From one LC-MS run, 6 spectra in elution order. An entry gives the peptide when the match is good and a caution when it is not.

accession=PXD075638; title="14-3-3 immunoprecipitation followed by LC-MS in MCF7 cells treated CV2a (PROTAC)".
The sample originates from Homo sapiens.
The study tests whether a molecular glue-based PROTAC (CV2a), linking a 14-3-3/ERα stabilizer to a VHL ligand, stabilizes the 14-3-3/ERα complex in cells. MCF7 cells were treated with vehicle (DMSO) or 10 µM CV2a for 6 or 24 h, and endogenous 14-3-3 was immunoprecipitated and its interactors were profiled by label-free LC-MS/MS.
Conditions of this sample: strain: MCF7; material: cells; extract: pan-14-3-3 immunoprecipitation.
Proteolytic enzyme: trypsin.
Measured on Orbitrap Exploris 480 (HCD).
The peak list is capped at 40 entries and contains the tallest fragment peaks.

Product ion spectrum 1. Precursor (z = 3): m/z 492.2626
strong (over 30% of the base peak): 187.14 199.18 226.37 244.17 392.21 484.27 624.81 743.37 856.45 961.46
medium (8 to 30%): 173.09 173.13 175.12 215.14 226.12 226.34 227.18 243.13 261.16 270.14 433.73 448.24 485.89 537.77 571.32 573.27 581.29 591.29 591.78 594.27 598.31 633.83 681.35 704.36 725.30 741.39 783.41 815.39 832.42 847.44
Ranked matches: {"IISSIEQK[+57.0215]EENK": "uncertain, 45%", "IISSIEQKE[+57.0215]ENK": "outside chance, 15%", "IISSIEQKEE[+57.0215]NK": "outside chance, 15%"}
Too few site-determining ions to place the modification firmly.
Interpreted peaks, assuming the first:
- a2+, 199.18
- b2+, 227.18
- y2+, 261.16
- y8++, 537.77
- y9++, 581.29
- y10++, 624.81
- y11++, 681.35
- y5+, 704.36
- y6-NH3+, 815.39
- y6+, 832.42
- y7+, 961.46

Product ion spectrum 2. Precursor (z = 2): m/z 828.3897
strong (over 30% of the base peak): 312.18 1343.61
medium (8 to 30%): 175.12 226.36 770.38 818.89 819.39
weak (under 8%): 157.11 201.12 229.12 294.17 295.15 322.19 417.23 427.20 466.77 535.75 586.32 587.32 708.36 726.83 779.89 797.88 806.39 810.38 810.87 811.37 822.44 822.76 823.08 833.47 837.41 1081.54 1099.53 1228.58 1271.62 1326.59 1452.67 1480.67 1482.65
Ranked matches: {"DIVQETQREEDHR selected as M+1": "secure, 99%"}
Modifications: none; Calculated mass: 1653.7707 Da; Cleavages seen: 6 of 12
Interpreted peaks:
- y1-H2O+, 157.11
- y1+, 175.12
- a2+, 201.12
- b2+, 229.12
- y2-H2O+, 294.17
- y2-NH3+, 295.15
- y2+, 312.18
- y3+, 427.20
- y8++, 535.75
- y12++, 770.38
- prec-H2O++, 818.89
- prec-NH3++, 819.39
- b10+, 1228.58
- b11-NH3+, 1326.59
- b11+, 1343.61
- a12+, 1452.67
- b12+, 1480.67

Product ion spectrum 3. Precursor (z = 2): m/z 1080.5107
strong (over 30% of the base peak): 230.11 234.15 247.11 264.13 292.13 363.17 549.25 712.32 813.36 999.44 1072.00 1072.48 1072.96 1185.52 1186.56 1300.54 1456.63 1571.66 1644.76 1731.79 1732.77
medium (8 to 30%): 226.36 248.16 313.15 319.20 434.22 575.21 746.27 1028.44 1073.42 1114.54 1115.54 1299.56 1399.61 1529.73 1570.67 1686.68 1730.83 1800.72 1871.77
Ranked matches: {"QTTVSNSQQAYQ[+0.9840]EAFEISK": "uncertain, 45%", "QTTVSNSQ[+0.9840]QAYQEAFEISK": "outside chance, 5%"}
Too few site-determining ions to place the modification firmly.
Interpreted peaks, assuming the first:
- b2+, 230.11
- y2+, 234.15
- b3-H2O+, 313.15
- internal QAY, 363.17
- y9-H2O++, 549.25
- y14-H2O++, 813.36
- b10-NH3+, 1028.44
- prec-NH3++, 1072.00
- y9+, 1115.54
- y10+, 1186.56
- y13+, 1529.73

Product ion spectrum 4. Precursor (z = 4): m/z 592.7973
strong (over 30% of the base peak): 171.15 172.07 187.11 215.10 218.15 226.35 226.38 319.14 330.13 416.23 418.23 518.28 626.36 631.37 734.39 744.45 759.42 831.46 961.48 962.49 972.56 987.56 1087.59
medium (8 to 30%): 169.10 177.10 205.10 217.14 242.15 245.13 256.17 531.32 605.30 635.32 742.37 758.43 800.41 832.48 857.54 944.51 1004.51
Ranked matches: {"ELEALMPSAAGQEKQRDAEHR selected as M+2": "uncertain, 40%", "FDGAGYDKDLVEALERDIVSR": "outside chance, 5%"}
Another sequence also explains some of the peaks.
Interpreted peaks, assuming the first:
- y17++, 962.49

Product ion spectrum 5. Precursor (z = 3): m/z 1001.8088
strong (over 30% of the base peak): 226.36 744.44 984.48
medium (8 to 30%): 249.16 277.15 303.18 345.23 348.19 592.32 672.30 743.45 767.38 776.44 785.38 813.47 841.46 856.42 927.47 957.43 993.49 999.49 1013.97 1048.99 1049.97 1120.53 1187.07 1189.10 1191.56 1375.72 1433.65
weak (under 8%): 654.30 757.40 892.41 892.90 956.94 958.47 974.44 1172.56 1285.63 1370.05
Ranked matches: {"ETN[+0.9840]LRYLALESM[+15.9949]C[+57.0215]TLASSEFSHEAVK": "uncertain, 40%", "ETNLRYLALESM[+15.9949]C[+57.0215]TLASSEFSHEAVK selected as M+1": "outside chance, 20%"}
A deamidated peptide is hard to tell from a heavier isotope of the unmodified one.
Interpreted peaks, assuming the first:
- y10+, 1120.53
- y11+, 1191.56

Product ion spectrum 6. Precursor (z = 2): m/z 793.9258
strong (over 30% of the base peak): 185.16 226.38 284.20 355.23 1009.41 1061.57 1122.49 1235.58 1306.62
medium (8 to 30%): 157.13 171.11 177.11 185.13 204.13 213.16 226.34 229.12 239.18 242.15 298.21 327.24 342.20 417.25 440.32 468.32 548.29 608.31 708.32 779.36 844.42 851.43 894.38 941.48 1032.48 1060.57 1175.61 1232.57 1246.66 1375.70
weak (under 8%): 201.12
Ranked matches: unassigned